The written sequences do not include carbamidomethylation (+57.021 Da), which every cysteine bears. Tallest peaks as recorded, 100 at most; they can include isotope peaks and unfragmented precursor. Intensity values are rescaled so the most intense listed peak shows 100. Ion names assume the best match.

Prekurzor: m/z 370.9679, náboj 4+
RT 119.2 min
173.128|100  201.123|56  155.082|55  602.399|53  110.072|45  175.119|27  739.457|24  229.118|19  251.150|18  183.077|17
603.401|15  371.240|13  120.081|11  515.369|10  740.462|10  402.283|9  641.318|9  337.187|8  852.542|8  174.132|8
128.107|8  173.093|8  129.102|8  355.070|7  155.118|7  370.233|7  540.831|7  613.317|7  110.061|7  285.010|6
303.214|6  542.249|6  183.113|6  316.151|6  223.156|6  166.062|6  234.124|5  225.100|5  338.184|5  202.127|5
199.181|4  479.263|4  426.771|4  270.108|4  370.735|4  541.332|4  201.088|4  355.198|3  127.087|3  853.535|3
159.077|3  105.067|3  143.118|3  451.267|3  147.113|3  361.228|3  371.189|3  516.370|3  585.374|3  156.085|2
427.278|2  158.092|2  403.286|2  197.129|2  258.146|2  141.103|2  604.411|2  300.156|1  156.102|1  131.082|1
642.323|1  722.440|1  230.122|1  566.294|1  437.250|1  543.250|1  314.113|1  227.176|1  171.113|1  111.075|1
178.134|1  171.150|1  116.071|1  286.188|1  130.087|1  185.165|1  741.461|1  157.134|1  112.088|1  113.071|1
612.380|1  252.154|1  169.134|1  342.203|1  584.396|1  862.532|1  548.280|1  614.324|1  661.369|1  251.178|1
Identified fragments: 175.119 y1 | 303.214 y2 | 402.283 y3 | 515.369 y4 | 602.399 y5 | 739.457 y6 | 852.542 y7 | 426.771 y7 2+ | 540.831 y9 2+ | 201.088 b2 | 158.092 y1-NH3 | 286.188 y2-NH3 | 585.374 y5-NH3 | 361.228 y6-H2O 2+ | 183.077 b2-H2O | 270.108 b3-H2O | 173.093 a2 | 316.151 int(SID) | 338.184 int(LHS) | 342.203 int(IDI) | 437.250 int(HSIV) | 451.267 int(ILHS) | 479.263 int(DILH) | 110.072 H immonium | 112.088 R-NH3 immonium | 111.075 H immonium M+1 | 403.286 y3 M+1 | 516.370 y4 M+1 | 541.332 y9 2+ M+1 | 603.401 y5 M+1 | 740.462 y6 M+1 | 741.461 y6 M+2
Ranked matches:
- EASIDILHSIVKR (almost certain)
Modified residues: none; Formula: C65H113N19O20; Matched intensity: 38%; Neutral mass: 1479.842 Da; Residues whose order the peaks leave open: E1-A2, S3-I4, D5-I6

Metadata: Organism of origin: Homo sapiens. The protease here was trypsin. Fragmentation | HCD.